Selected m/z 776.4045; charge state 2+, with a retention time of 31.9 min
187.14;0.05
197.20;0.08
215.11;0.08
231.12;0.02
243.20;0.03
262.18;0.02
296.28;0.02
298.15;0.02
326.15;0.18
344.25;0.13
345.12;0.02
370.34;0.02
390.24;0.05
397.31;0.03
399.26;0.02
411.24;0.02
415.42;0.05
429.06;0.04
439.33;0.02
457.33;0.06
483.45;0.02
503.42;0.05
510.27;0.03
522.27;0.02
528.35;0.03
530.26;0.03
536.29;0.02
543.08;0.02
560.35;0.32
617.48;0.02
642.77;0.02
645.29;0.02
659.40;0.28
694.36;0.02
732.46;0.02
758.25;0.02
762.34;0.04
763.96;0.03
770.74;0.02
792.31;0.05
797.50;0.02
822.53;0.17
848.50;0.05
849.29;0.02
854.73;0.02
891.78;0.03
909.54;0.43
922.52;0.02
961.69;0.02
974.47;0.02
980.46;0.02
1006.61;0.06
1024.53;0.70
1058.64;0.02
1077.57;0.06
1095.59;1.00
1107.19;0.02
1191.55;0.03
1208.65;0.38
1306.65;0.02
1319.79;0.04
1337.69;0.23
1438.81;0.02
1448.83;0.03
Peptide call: LTELADSYVGLQSR, probability 99%
Calculated mass: 1550.7940 Da; Precursor mass error: +0.3 ppm; Share of listed intensity explained: 83%; Bond coverage: 12 of 13; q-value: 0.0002; Neutral mass: 1550.794 Da
Fragment annotation: 262.18 y2, 390.24 y3, 503.42 y4, 560.35 y5, 659.40 y6, 822.53 y7, 909.54 y8, 1024.53 y9, 1095.59 y10, 1208.65 y11, 1337.69 y12, 1438.81 y13, 215.11 b2, 344.25 b3, 457.33 b4, 528.35 b5, 1006.61 y9-18, 1077.57 y10-18, 1191.55 y11-17, 1319.79 y12-18, 197.20 b2-18, 326.15 b3-18, 439.33 b4-18, 510.27 b5-18, 974.47 b9-18, 187.14 a2

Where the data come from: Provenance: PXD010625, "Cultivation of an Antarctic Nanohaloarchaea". Recorded for this sample: run type: fraction series; organism: Candidatus Nanohaloarchaeum antarcticus with Halorubrum lacusprofundi (enrichment co-culture); material: cells (whole cell protein extract); extract: SDS-PAGE gel slice, in-gel trypsin digest; fraction: gel slice below 52 kDa. The proteins were cleaved with trypsin. Acquisition was done on Orbitrap Fusion Lumos. Fragment masses are of low resolution, good to about 0.5 m/z.